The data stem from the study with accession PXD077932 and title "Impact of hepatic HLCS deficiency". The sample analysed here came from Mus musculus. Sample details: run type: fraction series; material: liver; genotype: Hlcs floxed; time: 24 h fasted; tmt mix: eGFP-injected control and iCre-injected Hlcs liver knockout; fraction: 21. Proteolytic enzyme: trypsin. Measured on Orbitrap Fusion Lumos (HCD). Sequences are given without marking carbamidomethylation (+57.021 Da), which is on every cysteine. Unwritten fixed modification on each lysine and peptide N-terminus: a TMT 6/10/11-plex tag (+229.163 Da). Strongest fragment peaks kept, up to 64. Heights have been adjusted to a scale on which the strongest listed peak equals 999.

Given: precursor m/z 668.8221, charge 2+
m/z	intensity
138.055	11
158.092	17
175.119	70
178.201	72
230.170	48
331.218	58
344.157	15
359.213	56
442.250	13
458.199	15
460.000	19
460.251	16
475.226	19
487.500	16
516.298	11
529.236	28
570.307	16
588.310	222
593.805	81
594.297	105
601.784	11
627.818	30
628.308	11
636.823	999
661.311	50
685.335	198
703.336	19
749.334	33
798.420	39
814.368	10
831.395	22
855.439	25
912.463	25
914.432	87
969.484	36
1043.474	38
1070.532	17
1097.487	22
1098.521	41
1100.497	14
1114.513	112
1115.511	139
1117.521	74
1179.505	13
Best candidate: EM[Oxidation]QDLGGGER
Match confidence: very strong
Alternative assignments: none
Chemical formula: C50[13C]4H90N15[15N]O21S | Monoisotopic mass: 1335.6292 Da | Share of listed intensity explained: 70% | Cleavages seen: 6 of 9 | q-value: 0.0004 | Neutral mass: 1335.630 Da | Stretches of unproven order: G6-E9
Labelled peaks: y1-NH3 at 158.092, y1 at 175.119, intact tag at 230.170, a1 at 331.218, y3-NH3 at 344.157, b1 at 359.213, b2-CH4SO at 442.250, y5-NH3 at 458.199, y5 at 475.226, b3-CH4SO at 570.307, y6 at 588.310, precursor-CH4SO^2+ at 636.823, b4-CH4SO at 685.335, y7 at 703.336, b4 at 749.334, b5-CH4SO at 798.420, y8-NH3 at 814.368, y8 at 831.395, b6-CH4SO at 855.439, b7-CH4SO at 912.463, y9-CH4SO at 914.432, b8-CH4SO at 969.484, b9-CH4SO at 1098.521